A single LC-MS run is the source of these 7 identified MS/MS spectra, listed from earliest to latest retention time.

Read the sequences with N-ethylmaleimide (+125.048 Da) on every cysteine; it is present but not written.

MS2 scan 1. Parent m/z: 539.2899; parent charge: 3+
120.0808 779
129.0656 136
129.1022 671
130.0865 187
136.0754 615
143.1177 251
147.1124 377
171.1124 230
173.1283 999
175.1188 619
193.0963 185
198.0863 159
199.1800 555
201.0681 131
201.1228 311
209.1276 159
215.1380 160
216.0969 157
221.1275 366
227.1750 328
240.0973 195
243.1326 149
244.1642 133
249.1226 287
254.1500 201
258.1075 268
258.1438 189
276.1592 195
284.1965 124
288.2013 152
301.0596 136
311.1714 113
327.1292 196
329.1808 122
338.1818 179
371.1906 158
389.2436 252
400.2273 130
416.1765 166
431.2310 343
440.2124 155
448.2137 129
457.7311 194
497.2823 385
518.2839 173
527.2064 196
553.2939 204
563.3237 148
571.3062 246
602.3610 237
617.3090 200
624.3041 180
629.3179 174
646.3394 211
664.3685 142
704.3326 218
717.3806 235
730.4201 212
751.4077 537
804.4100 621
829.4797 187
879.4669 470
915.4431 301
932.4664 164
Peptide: LLEQSIQSAQEIEK
Posterior probability: 99%
What each peak is:
120.0808 779 ?
129.0656 136 ?
129.1022 671 y1-H2O
130.0865 187 y1-NH3
136.0754 615 ?
143.1177 251 ?
147.1124 377 y1
171.1124 230 ?
173.1283 999 ?
175.1188 619 ?
193.0963 185 ?
198.0863 159 ?
199.1800 555 a2
201.0681 131 ?
201.1228 311 ?
209.1276 159 ?
215.1380 160 ?
216.0969 157 ?
221.1275 366 ?
227.1750 328 b2
240.0973 195 ?
243.1326 149 ?
244.1642 133 ?
249.1226 287 ?
254.1500 201 ?
258.1075 268 ?
258.1438 189 y2-H2O
276.1592 195 y2
284.1965 124 ?
288.2013 152 ?
301.0596 136 ?
311.1714 113 internal-QSI-H2O
327.1292 196 ?
329.1808 122 internal-QSI
338.1818 179 ?
371.1906 158 internal-LEQ
389.2436 252 y3
400.2273 130 ?
416.1765 166 internal-SAQE
431.2310 343 ?
440.2124 155 ?
448.2137 129 ?
457.7311 194 y8-H2O^2
497.2823 385 ?
518.2839 173 y4
527.2064 196 ?
553.2939 204 b5-H2O
563.3237 148 ?
571.3062 246 b5
602.3610 237 ?
617.3090 200 ?
624.3041 180 ?
629.3179 174 y5-NH3
646.3394 211 y5
664.3685 142 ?
704.3326 218 ?
717.3806 235 y6
730.4201 212 ?
751.4077 537 ?
804.4100 621 y7
829.4797 187 ?
879.4669 470 ?
915.4431 301 y8-NH3
932.4664 164 y8

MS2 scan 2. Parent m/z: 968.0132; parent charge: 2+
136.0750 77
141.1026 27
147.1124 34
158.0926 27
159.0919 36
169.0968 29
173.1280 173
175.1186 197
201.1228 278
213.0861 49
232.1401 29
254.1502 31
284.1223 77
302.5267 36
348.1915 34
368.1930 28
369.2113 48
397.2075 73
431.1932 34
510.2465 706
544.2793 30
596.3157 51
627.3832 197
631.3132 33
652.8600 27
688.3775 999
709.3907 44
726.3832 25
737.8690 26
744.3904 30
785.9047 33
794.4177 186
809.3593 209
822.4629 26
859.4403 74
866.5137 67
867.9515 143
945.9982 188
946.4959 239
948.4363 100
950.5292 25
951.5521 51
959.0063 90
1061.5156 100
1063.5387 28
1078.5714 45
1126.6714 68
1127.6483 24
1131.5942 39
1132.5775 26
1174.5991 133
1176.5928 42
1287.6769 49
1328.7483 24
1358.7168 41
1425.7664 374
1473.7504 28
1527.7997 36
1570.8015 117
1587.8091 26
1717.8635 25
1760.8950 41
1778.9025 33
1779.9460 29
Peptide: TVFPDAIIIRPSDMFGR
Posterior probability: 99%
What each peak is:
136.0750 77 ?
141.1026 27 ?
147.1124 34 ?
158.0926 27 y1-NH3
159.0919 36 ?
169.0968 29 ?
173.1280 173 a2
175.1186 197 y1
201.1228 278 b2
213.0861 49 internal-PD
232.1401 29 y2
254.1502 31 ?
284.1223 77 internal-PDA
302.5267 36 ?
348.1915 34 b3
368.1930 28 ?
369.2113 48 ?
397.2075 73 internal-PDAI
431.1932 34 internal-FPDA
510.2465 706 y4
544.2793 30 ?
596.3157 51 y10^2
627.3832 197 ?
631.3132 33 b6
652.8600 27 y11^2
688.3775 999 y12^2
709.3907 44 ?
726.3832 25 b7-H2O
737.8690 26 ?
744.3904 30 b7
785.9047 33 y14-NH3^2
794.4177 186 y14^2
809.3593 209 y7
822.4629 26 ?
859.4403 74 y15-NH3^2
866.5137 67 ?
867.9515 143 y15^2
945.9982 188 ?
946.4959 239 ?
948.4363 100 y8-NH3
950.5292 25 ?
951.5521 51 ?
959.0063 90 prec-H2O^2
1061.5156 100 y9-NH3
1063.5387 28 ?
1078.5714 45 ?
1126.6714 68 ?
1127.6483 24 ?
1131.5942 39 ?
1132.5775 26 ?
1174.5991 133 y10-NH3
1176.5928 42 ?
1287.6769 49 y11-NH3
1328.7483 24 ?
1358.7168 41 y12-NH3
1425.7664 374 b13
1473.7504 28 y13-NH3
1527.7997 36 ?
1570.8015 117 y14-NH3
1587.8091 26 ?
1717.8635 25 y15-NH3
1760.8950 41 b16
1778.9025 33 ?
1779.9460 29 ?

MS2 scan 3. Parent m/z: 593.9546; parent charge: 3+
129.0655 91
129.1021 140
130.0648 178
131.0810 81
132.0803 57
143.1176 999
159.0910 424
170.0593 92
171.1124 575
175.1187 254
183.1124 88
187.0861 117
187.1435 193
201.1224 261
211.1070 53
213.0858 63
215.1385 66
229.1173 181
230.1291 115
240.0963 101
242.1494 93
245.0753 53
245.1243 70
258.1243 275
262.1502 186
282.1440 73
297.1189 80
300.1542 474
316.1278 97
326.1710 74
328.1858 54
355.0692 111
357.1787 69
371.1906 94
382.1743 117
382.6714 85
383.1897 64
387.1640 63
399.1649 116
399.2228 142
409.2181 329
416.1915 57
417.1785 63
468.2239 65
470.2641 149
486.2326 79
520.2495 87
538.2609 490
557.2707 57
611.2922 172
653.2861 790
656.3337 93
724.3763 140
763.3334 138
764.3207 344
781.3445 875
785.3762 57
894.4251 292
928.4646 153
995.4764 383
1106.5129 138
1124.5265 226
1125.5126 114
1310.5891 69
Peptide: AVEVAWETLQDEFSR
Posterior probability: 99%
What each peak is:
129.0655 91 ?
129.1021 140 ?
130.0648 178 ?
131.0810 81 ?
132.0803 57 ?
143.1176 999 a2
159.0910 424 imm. W
170.0593 92 ?
171.1124 575 b2
175.1187 254 y1
183.1124 88 ?
187.0861 117 ?
187.1435 193 internal-TL-CO
201.1224 261 internal-VE-CO
211.1070 53 internal-VE-H2O
213.0858 63 ?
215.1385 66 internal-TL
229.1173 181 internal-VE
230.1291 115 internal-AW-CO
240.0963 101 ?
242.1494 93 internal-LQ
245.0753 53 internal-DE
245.1243 70 y2-NH3
258.1243 275 internal-AW
262.1502 186 y2
282.1440 73 b3-H2O
297.1189 80 ?
300.1542 474 b3
316.1278 97 internal-WE
326.1710 74 ?
328.1858 54 internal-VEV
355.0692 111 ?
357.1787 69 internal-LQD
371.1906 94 ?
382.1743 117 y6-H2O^2
382.6714 85 ?
383.1897 64 ?
387.1640 63 internal-AWE
399.1649 116 internal-WET-H2O
399.2228 142 b4
409.2181 329 y3
416.1915 57 ?
417.1785 63 internal-WET
468.2239 65 ?
470.2641 149 b5
486.2326 79 internal-EVAW
520.2495 87 y4-H2O
538.2609 490 y4
557.2707 57 ?
611.2922 172 ?
653.2861 790 y5
656.3337 93 b6
724.3763 140 ?
763.3334 138 y6-H2O
764.3207 344 y6-NH3
781.3445 875 y6
785.3762 57 b7
894.4251 292 y7
928.4646 153 ?
995.4764 383 y8
1106.5129 138 y9-H2O
1124.5265 226 y9
1125.5126 114 ?
1310.5891 69 y10

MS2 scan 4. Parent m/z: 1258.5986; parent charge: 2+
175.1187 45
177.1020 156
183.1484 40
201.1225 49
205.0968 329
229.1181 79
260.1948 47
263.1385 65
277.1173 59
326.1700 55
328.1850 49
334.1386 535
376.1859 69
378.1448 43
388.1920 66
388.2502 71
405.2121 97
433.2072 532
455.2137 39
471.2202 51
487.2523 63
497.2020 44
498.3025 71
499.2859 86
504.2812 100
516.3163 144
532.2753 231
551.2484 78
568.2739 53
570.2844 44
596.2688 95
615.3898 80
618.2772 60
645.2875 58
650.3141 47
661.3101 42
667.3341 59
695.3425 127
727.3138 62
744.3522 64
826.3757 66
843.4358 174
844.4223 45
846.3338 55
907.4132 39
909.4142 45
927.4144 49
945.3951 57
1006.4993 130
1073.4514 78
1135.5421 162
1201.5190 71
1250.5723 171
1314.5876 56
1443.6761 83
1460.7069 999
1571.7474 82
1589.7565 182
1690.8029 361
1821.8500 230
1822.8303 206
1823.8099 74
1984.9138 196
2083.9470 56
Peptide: GFEVVYMTEPIDEYCVQQLK
Posterior probability: 90%
What each peak is:
175.1187 45 ?
177.1020 156 a2
183.1484 40 ?
201.1225 49 internal-EV-CO
205.0968 329 b2
229.1181 79 internal-EV
260.1948 47 y2
263.1385 65 internal-VY
277.1173 59 internal-FE
326.1700 55 internal-PID
328.1850 49 internal-EVV
334.1386 535 b3
376.1859 69 internal-FEV
378.1448 43 ?
388.1920 66 ?
388.2502 71 y3
405.2121 97 a4
433.2072 532 b4
455.2137 39 internal-EPID
471.2202 51 ?
487.2523 63 ?
497.2020 44 ?
498.3025 71 y4-H2O
499.2859 86 y4-NH3
504.2812 100 a5
516.3163 144 y4
532.2753 231 b5
551.2484 78 ?
568.2739 53 ?
570.2844 44 ?
596.2688 95 ?
615.3898 80 y5
618.2772 60 internal-PIDEY
645.2875 58 ?
650.3141 47 ?
661.3101 42 ?
667.3341 59 ?
695.3425 127 b6
727.3138 62 ?
744.3522 64 ?
826.3757 66 b7
843.4358 174 y6
844.4223 45 ?
846.3338 55 internal-PIDEYC
907.4132 39 ?
909.4142 45 b8-H2O
927.4144 49 b8
945.3951 57 ?
1006.4993 130 y7
1073.4514 78 ?
1135.5421 162 y8
1201.5190 71 ?
1250.5723 171 y9
1314.5876 56 ?
1443.6761 83 y11-NH3
1460.7069 999 y11
1571.7474 82 y12-H2O
1589.7565 182 y12
1690.8029 361 y13
1821.8500 230 y14
1822.8303 206 ?
1823.8099 74 ?
1984.9138 196 y15
2083.9470 56 y16

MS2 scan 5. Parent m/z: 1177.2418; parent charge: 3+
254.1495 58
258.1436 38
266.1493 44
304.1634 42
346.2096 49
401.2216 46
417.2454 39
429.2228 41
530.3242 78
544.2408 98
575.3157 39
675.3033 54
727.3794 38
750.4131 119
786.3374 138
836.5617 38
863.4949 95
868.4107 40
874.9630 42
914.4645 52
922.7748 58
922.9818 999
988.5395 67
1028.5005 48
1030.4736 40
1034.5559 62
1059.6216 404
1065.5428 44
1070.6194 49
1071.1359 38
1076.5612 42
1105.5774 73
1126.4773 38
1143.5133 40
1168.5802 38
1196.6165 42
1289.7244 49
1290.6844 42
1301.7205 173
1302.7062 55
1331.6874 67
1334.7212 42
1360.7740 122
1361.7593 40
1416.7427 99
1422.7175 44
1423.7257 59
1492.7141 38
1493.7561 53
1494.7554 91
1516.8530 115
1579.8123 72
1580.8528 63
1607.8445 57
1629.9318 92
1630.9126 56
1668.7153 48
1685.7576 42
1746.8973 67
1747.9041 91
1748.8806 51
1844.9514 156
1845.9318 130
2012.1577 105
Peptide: ISNVGEDSCIVQWEPPAYDGGQPVLGYILER
Posterior probability: 90%
What each peak is:
254.1495 58 ?
258.1436 38 ?
266.1493 44 internal-PPA
304.1634 42 y2
346.2096 49 ?
401.2216 46 ?
417.2454 39 y3
429.2228 41 ?
530.3242 78 y4
544.2408 98 internal-PPAYD
575.3157 39 ?
675.3033 54 ?
727.3794 38 ?
750.4131 119 y6
786.3374 138 ?
836.5617 38 ?
863.4949 95 y7
868.4107 40 ?
874.9630 42 ?
914.4645 52 y17-NH3^2
922.7748 58 ?
922.9818 999 y17^2
988.5395 67 ?
1028.5005 48 ?
1030.4736 40 ?
1034.5559 62 ?
1059.6216 404 y9
1065.5428 44 ?
1070.6194 49 ?
1071.1359 38 ?
1076.5612 42 ?
1105.5774 73 ?
1126.4773 38 b10-NH3
1143.5133 40 ?
1168.5802 38 ?
1196.6165 42 ?
1289.7244 49 ?
1290.6844 42 ?
1301.7205 173 y12
1302.7062 55 ?
1331.6874 67 ?
1334.7212 42 ?
1360.7740 122 ?
1361.7593 40 ?
1416.7427 99 y13
1422.7175 44 ?
1423.7257 59 ?
1492.7141 38 ?
1493.7561 53 ?
1494.7554 91 ?
1516.8530 115 ?
1579.8123 72 y14
1580.8528 63 ?
1607.8445 57 ?
1629.9318 92 ?
1630.9126 56 ?
1668.7153 48 b14-NH3
1685.7576 42 b14
1746.8973 67 ?
1747.9041 91 y16
1748.8806 51 ?
1844.9514 156 y17
1845.9318 130 ?
2012.1577 105 ?

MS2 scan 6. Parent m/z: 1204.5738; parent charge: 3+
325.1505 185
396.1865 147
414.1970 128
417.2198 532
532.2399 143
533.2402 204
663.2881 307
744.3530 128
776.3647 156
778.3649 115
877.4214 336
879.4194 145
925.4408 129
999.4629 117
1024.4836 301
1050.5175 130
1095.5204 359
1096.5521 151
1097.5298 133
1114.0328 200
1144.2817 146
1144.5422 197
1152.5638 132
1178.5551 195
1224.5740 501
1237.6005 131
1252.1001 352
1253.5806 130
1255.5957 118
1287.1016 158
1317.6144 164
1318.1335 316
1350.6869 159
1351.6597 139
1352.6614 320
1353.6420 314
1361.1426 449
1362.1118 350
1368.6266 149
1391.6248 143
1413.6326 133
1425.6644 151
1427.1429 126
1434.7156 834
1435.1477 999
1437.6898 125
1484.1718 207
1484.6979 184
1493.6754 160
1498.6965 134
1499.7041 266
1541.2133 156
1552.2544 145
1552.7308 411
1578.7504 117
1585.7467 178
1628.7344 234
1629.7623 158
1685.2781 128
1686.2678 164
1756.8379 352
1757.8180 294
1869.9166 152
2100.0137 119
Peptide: LEGGSSNVFSMFEQTQIQEFKEAFTIMDQNR
Posterior probability: 90%
What each peak is:
325.1505 185 ?
396.1865 147 ?
414.1970 128 ?
417.2198 532 y3
532.2399 143 y4
533.2402 204 ?
663.2881 307 y5
744.3530 128 b8
776.3647 156 y6
778.3649 115 ?
877.4214 336 y7
879.4194 145 ?
925.4408 129 ?
999.4629 117 ?
1024.4836 301 y8
1050.5175 130 ?
1095.5204 359 y9
1096.5521 151 ?
1097.5298 133 ?
1114.0328 200 y18^2
1144.2817 146 ?
1144.5422 197 ?
1152.5638 132 ?
1178.5551 195 y19^2
1224.5740 501 y10
1237.6005 131 ?
1252.1001 352 y20^2
1253.5806 130 ?
1255.5957 118 ?
1287.1016 158 ?
1317.6144 164 y21^2
1318.1335 316 ?
1350.6869 159 ?
1351.6597 139 ?
1352.6614 320 y11
1353.6420 314 ?
1361.1426 449 y22^2
1362.1118 350 ?
1368.6266 149 ?
1391.6248 143 ?
1413.6326 133 ?
1425.6644 151 y23-H2O^2
1427.1429 126 ?
1434.7156 834 ?
1435.1477 999 ?
1437.6898 125 ?
1484.1718 207 ?
1484.6979 184 ?
1493.6754 160 ?
1498.6965 134 ?
1499.7041 266 y12
1541.2133 156 y25^2
1552.2544 145 ?
1552.7308 411 ?
1578.7504 117 ?
1585.7467 178 ?
1628.7344 234 ?
1629.7623 158 ?
1685.2781 128 y29^2
1686.2678 164 ?
1756.8379 352 y14
1757.8180 294 ?
1869.9166 152 y15
2100.0137 119 ?

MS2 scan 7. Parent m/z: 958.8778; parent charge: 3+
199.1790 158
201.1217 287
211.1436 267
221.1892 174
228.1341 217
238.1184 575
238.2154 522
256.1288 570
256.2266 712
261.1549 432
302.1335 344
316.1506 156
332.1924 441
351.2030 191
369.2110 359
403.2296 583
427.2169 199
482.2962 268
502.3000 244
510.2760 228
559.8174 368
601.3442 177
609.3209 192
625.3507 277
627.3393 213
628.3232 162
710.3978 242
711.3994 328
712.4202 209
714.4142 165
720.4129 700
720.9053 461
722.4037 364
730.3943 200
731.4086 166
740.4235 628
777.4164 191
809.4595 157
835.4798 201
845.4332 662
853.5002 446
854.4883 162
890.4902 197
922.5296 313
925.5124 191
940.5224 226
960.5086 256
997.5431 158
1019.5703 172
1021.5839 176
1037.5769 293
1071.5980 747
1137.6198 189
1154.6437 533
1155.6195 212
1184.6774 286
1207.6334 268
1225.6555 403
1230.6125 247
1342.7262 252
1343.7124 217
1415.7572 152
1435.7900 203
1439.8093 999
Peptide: LPDLTTVISVDAPLPGTLLLDEVVAAGGK
Posterior probability: 98%
What each peak is:
199.1790 158 ?
201.1217 287 internal-TV
211.1436 267 b2
221.1892 174 ?
228.1341 217 ?
238.1184 575 internal-PGT-H2O
238.2154 522 ?
256.1288 570 internal-PGT
256.2266 712 ?
261.1549 432 y3
302.1335 344 internal-SVD
316.1506 156 ?
332.1924 441 y4
351.2030 191 ?
369.2110 359 internal-LPGT
403.2296 583 y5
427.2169 199 internal-PDLT
482.2962 268 internal-PGTLL
502.3000 244 y6
510.2760 228 ?
559.8174 368 ?
601.3442 177 ?
609.3209 192 ?
625.3507 277 ?
627.3393 213 ?
628.3232 162 ?
710.3978 242 ?
711.3994 328 y15-H2O^2
712.4202 209 a7
714.4142 165 ?
720.4129 700 y15^2
720.9053 461 ?
722.4037 364 b7-H2O
730.3943 200 ?
731.4086 166 ?
740.4235 628 b7
777.4164 191 ?
809.4595 157 ?
835.4798 201 b8-H2O
845.4332 662 y9
853.5002 446 b8
854.4883 162 ?
890.4902 197 ?
922.5296 313 b9-H2O
925.5124 191 ?
940.5224 226 b9
960.5086 256 ?
997.5431 158 ?
1019.5703 172 ?
1021.5839 176 b10-H2O
1037.5769 293 ?
1071.5980 747 y11
1137.6198 189 ?
1154.6437 533 b11
1155.6195 212 ?
1184.6774 286 y12
1207.6334 268 b12-H2O
1225.6555 403 b12
1230.6125 247 ?
1342.7262 252 ?
1343.7124 217 ?
1415.7572 152 ?
1435.7900 203 b14
1439.8093 999 y15

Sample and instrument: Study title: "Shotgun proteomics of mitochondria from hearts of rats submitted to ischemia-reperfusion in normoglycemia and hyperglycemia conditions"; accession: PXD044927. The analysed material came from Rattus norvegicus. Mitochondria isolated from perfused hearts; proteins briefly run into SDS-PAGE, single band excised, trypsin digested; label-free LC-MS/MS on Q Exactive HF. Recorded for this sample: material: cardiac mitochondria; treatment: ex vivo ischemia-reperfusion; medium: hyperglycemic Krebs-Henseleit buffer. Cleaved with trypsin. Instrument = Q Exactive HF.